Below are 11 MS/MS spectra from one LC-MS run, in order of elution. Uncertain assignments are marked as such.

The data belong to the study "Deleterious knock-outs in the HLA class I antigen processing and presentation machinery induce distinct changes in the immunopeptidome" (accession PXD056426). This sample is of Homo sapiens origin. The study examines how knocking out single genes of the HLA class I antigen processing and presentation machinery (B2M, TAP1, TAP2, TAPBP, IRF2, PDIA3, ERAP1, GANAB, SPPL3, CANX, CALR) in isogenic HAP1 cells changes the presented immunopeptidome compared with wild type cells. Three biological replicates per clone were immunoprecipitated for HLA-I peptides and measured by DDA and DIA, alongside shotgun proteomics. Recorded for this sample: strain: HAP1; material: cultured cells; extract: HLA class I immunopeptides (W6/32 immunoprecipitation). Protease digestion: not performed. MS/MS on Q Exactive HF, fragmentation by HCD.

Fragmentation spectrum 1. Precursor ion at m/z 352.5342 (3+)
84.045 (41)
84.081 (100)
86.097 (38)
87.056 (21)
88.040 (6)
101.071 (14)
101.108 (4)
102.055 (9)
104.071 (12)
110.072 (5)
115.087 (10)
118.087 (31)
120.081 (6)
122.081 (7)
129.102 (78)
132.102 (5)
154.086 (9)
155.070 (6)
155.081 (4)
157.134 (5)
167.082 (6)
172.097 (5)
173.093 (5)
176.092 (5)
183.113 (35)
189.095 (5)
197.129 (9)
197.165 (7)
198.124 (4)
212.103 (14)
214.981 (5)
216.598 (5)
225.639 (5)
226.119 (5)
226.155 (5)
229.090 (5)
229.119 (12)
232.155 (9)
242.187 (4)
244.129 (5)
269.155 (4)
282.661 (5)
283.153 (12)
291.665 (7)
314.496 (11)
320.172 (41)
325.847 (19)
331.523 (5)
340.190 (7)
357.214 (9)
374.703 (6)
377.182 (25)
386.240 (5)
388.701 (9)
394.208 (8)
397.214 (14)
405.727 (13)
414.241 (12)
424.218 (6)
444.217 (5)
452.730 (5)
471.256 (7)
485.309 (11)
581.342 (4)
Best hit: KLDKNPNQV (0.99)
Ions assigned: 118.087 is y1, 242.187 is b2, 357.214 is b3, 485.309 is b4, 405.727 is b7++, 229.119 is y2-NH3, 340.190 is b3-NH3, 581.342 is b5-H2O, 291.665 is b5-NH3++, 397.214 is b7-NH3++, 101.108 is a1, 84.045 is immonium Q-NH3, 84.081 is immonium K-NH3, 86.097 is immonium L/I, 87.056 is immonium N, 88.040 is immonium D, 101.071 is immonium Q

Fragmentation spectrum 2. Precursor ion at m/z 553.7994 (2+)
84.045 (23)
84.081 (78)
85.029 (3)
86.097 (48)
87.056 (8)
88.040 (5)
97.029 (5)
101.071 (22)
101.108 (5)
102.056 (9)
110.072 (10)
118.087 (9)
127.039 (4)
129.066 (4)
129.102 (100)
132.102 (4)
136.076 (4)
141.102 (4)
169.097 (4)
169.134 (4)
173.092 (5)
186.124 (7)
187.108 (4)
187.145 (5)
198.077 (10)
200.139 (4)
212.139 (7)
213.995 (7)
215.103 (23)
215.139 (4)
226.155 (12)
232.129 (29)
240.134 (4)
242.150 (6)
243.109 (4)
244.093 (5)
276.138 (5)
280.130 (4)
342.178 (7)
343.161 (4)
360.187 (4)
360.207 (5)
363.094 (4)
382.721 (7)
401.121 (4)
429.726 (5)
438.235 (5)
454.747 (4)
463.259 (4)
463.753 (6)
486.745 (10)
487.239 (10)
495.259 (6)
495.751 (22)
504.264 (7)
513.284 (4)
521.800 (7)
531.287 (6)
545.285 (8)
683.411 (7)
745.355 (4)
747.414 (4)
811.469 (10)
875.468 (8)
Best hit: KM(+15.99)KETLQNV (0.99)
Ions assigned: 118.087 is y1, 232.129 is y2, 360.187 is y3, 276.138 is b2, 747.414 is b6, 875.468 is b7, 438.235 is b7++, 495.259 is b8++, 215.103 is y2-NH3, 342.178 is y3-H2O, 343.161 is y3-NH3, 212.139 is b2-CH4SO, 683.411 is b6-CH4SO, 811.469 is b7-CH4SO, 429.726 is b7-NH3++, 486.745 is b8-NH3++, 101.108 is a1, 521.800 is prec-CH4SO++, 545.285 is prec-NH3++, 84.045 is immonium E-H2O, 84.081 is immonium K-NH3, 86.097 is immonium L/I, 87.056 is immonium N, 101.071 is immonium Q, 102.056 is immonium E

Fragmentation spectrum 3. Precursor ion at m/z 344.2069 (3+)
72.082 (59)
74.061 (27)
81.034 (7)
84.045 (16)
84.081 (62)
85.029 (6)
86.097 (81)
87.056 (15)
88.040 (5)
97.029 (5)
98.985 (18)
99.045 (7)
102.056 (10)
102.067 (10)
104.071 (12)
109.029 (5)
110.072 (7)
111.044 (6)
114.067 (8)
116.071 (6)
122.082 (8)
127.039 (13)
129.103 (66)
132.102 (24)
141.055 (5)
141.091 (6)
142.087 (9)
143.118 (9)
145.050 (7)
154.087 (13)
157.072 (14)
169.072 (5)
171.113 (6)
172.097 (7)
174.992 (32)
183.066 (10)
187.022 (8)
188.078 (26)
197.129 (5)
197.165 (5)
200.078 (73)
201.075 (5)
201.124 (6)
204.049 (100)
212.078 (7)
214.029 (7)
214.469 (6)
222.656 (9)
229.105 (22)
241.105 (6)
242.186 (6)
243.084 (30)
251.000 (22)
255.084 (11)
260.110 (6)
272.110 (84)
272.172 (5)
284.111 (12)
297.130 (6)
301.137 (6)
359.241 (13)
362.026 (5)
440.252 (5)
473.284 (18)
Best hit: KLTNTNRAL (0.90)
Ions assigned: 132.102 is y1, 359.241 is y3, 473.284 is y4, 242.186 is b2, 440.252 is b4-NH3, 74.061 is immonium T, 84.081 is immonium K-NH3, 86.097 is immonium L/I, 87.056 is immonium N

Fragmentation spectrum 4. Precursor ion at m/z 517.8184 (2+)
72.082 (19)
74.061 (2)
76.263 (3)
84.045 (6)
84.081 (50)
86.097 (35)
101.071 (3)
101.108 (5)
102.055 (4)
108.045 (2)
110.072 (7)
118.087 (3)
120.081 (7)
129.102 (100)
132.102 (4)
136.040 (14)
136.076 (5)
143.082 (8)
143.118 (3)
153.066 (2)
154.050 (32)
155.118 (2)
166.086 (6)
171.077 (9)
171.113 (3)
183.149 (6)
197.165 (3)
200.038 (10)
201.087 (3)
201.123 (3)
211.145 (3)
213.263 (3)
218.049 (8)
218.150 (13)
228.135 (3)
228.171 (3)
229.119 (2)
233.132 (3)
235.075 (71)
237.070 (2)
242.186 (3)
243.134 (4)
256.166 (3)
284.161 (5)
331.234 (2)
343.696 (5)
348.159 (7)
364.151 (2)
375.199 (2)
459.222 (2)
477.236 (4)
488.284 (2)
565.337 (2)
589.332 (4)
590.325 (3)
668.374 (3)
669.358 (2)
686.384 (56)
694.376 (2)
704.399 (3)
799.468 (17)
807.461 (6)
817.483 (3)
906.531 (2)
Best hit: KVIESFIKA (0.99)
Ions assigned: 218.150 is y2, 331.234 is y3, 565.337 is y5, 694.376 is y6, 807.461 is y7, 906.531 is y8, 228.171 is b2, 704.399 is b6, 817.483 is b7, 201.123 is y2-NH3, 211.145 is b2-NH3, 686.384 is b6-H2O, 343.696 is b6-H2O++, 799.468 is b7-H2O, 101.108 is a1, 364.151 is ESF internal, 477.236 is IESF internal, 72.082 is immonium V, 84.045 is immonium E-H2O, 84.081 is immonium K-NH3, 86.097 is immonium L/I, 102.055 is immonium E, 120.081 is immonium F

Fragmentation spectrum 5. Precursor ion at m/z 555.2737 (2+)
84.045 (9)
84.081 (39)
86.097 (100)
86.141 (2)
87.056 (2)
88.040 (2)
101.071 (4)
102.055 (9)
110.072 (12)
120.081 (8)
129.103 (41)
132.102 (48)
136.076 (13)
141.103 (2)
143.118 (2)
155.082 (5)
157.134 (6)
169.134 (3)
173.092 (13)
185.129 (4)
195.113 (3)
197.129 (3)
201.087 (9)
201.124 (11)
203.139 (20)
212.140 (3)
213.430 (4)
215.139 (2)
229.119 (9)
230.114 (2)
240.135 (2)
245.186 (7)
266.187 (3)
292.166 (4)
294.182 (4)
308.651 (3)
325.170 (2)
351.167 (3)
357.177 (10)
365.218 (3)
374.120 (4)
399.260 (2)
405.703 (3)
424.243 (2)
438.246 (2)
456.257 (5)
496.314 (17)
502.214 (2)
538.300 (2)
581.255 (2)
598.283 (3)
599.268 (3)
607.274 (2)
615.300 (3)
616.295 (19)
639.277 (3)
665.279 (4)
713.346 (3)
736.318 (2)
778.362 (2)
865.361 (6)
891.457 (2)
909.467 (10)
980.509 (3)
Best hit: AEYKDEELL (0.98)
Ions assigned: 132.102 is y1, 245.186 is y2, 909.467 is y7, 201.087 is b2, 607.274 is b5, 736.318 is b6, 865.361 is b7, 173.092 is a2, 374.120 is DEE internal, 502.214 is KDEE internal, 84.045 is immonium E-H2O, 84.081 is immonium K-NH3, 86.097 is immonium L/I, 88.040 is immonium D, 102.055 is immonium E, 136.076 is immonium Y

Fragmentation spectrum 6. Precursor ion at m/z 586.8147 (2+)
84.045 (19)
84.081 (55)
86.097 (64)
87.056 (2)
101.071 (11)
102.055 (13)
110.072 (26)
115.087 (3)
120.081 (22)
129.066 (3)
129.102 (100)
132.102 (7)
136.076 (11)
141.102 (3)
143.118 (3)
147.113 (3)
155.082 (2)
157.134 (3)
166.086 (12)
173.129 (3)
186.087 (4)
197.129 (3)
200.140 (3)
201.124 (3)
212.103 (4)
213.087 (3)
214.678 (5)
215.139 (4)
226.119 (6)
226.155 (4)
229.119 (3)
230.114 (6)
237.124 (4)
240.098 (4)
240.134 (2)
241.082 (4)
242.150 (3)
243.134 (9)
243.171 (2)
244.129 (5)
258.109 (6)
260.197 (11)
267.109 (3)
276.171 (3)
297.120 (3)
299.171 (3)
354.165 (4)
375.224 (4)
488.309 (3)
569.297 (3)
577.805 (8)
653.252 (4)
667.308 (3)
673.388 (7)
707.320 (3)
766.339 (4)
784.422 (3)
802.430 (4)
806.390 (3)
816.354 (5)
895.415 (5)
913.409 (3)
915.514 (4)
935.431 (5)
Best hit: QELEGQLDKL (0.99)
Ions assigned: 132.102 is y1, 260.197 is y2, 375.224 is y3, 488.309 is y4, 673.388 is y6, 802.430 is y7, 915.514 is y8, 258.109 is b2, 243.171 is y2-NH3, 784.422 is y7-H2O, 240.098 is b2-H2O, 241.082 is b2-NH3, 354.165 is b3-NH3, 667.308 is b6-H2O, 895.415 is b8-H2O, 101.071 is a1, 230.114 is a2, 577.805 is prec-H2O++, 299.171 is GQL internal, 84.045 is immonium E-H2O, 84.081 is immonium K-NH3, 86.097 is immonium L/I, 102.055 is immonium E

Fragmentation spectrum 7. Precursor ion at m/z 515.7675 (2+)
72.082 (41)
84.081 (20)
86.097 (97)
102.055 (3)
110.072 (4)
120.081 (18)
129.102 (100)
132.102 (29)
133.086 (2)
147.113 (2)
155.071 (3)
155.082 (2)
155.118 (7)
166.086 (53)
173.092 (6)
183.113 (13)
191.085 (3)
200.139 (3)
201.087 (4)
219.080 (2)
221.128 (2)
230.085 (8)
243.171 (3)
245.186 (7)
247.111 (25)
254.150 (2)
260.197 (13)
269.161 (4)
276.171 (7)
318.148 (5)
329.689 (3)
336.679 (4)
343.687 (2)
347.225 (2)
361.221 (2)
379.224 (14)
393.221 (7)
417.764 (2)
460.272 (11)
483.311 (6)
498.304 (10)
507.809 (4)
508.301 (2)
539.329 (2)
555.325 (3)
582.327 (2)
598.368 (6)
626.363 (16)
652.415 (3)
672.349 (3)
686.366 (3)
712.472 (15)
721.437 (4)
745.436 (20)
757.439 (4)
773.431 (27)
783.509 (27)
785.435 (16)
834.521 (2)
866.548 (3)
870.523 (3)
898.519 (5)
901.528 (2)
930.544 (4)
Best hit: AETFALEHL (0.45) / AADFATHGKL (0.05) / anything else (0.50)
Another sequence also explains some of the peaks.
Ions assigned for the first candidate: 132.102 is y1, 269.161 is y2, 582.327 is y5, 201.087 is b2, 173.092 is a2, 86.097 is immonium L/I, 102.055 is immonium E, 110.072 is immonium H, 120.081 is immonium F
Probable second peptide in the scan: VM(+15.99)APRTLLL [z=2] - 245.186 is y2, 247.111 is b2, 318.148 is b3, 672.349 is b6, 712.472 is y6, 783.509 is y7, 785.435 is b7, 898.519 is b8, 930.544 is y8

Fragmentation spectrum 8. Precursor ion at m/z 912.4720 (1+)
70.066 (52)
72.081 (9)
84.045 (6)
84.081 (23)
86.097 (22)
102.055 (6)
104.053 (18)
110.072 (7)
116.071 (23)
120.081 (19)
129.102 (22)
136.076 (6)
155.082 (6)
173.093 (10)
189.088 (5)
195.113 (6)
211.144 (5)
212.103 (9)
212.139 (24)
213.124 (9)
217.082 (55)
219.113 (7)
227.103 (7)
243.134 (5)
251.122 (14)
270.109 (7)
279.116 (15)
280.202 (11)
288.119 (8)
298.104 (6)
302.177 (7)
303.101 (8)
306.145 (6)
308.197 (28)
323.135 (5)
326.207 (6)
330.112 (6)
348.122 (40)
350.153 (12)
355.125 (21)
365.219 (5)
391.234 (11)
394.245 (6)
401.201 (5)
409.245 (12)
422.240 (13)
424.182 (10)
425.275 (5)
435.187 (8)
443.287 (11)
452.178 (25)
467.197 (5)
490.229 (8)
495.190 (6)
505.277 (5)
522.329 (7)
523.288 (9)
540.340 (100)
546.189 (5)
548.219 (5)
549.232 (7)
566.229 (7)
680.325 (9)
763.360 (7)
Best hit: EEGGPPLTL (0.90)
Ions assigned: 443.287 is y4, 540.340 is y5, 680.325 is b7, 425.275 is y4-H2O, 522.329 is y5-H2O, 355.125 is b4-H2O, 452.178 is b5-H2O, 549.232 is b6-H2O, 763.360 is b8-H2O, 102.055 is a1, 288.119 is a3, 212.103 is GGP internal, 308.197 is PPL internal, 365.219 is GPPL internal, 409.245 is PPLT internal, 70.066 is immonium P, 84.045 is immonium E-H2O, 86.097 is immonium L/I

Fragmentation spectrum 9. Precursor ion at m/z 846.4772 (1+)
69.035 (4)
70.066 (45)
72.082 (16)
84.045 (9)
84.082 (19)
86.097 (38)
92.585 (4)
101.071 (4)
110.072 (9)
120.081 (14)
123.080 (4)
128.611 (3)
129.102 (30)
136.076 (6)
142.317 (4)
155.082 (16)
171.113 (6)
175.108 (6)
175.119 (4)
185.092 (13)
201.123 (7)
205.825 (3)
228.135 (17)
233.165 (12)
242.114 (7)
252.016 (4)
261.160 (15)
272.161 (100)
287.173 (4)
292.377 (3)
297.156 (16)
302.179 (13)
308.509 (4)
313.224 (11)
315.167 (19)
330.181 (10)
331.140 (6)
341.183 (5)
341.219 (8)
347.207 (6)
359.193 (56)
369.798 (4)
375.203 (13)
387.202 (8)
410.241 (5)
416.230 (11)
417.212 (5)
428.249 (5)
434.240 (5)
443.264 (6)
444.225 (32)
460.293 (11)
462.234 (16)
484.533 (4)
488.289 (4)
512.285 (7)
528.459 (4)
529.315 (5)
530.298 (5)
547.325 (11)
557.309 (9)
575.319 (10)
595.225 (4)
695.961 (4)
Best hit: FLGGLSPGV (0.98)
Ions assigned: 175.108 is y2, 272.161 is y3, 359.193 is y4, 261.160 is b2, 375.203 is b4, 488.289 is b5, 575.319 is b6, 341.183 is y4-H2O, 557.309 is b6-H2O, 233.165 is a2, 347.207 is a4, 460.293 is a5, 547.325 is a6, 155.082 is PG internal, 171.113 is LG internal, 185.092 is SP internal, 201.123 is LS internal, 228.135 is LGG internal, 242.114 is SPG internal, 315.167 is GGLS internal, 341.219 is LGGL internal, 70.066 is immonium P, 72.082 is immonium V, 86.097 is immonium L/I, 120.081 is immonium F

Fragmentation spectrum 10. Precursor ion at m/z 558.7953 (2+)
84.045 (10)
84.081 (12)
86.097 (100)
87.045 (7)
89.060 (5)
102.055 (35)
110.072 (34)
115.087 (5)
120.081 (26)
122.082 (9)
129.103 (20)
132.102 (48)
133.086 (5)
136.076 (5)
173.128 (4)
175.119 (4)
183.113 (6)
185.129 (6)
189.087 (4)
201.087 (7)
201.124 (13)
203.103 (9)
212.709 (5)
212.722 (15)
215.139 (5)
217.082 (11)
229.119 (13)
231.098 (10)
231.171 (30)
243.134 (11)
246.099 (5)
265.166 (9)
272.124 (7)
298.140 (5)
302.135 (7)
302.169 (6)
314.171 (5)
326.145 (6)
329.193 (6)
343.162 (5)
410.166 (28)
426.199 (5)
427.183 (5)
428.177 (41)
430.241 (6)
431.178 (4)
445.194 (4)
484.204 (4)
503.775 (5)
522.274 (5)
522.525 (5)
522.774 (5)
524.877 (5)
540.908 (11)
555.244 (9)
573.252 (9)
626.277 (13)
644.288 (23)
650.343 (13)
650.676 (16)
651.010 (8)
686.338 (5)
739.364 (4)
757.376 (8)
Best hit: TEAEAAALEVL (0.99)
Ions assigned: 132.102 is y1, 231.171 is y2, 231.098 is b2, 302.135 is b3, 431.178 is b4, 573.252 is b6, 644.288 is b7, 757.376 is b8, 484.204 is b5-H2O, 555.244 is b6-H2O, 626.277 is b7-H2O, 739.364 is b8-H2O, 203.103 is a2, 272.124 is AEA internal, 314.171 is ALE internal, 343.162 is AEAA internal, 84.045 is immonium E-H2O, 86.097 is immonium L/I, 102.055 is immonium E

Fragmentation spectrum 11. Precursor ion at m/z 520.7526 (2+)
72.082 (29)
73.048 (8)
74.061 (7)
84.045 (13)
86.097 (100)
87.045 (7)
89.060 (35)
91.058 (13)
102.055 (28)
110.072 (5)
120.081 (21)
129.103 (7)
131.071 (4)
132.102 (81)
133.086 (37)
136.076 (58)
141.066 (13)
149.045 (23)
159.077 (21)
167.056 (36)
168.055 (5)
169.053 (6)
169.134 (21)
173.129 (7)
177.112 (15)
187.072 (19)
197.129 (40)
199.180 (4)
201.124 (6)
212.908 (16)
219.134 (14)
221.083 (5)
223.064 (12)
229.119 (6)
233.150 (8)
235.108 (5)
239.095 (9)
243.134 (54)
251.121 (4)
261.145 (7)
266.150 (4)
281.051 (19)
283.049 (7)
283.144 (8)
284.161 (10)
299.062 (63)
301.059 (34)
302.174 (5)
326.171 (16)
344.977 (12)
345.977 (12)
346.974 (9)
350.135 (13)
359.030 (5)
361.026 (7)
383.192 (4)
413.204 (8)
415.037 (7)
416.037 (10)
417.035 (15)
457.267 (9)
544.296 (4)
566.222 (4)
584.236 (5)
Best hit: GEYFSPVEL (0.99)
Ions assigned: 132.102 is y1, 261.145 is y2, 457.267 is y4, 544.296 is y5, 187.072 is b2, 350.135 is b3, 584.236 is b5, 243.134 is y2-H2O, 566.222 is b5-H2O, 159.077 is a2, 266.150 is SPV-H2O internal, 284.161 is SPV internal, 326.171 is PVE internal, 413.204 is SPVE internal, 72.082 is immonium V, 84.045 is immonium E-H2O, 86.097 is immonium L/I, 102.055 is immonium E, 120.081 is immonium F, 136.076 is immonium Y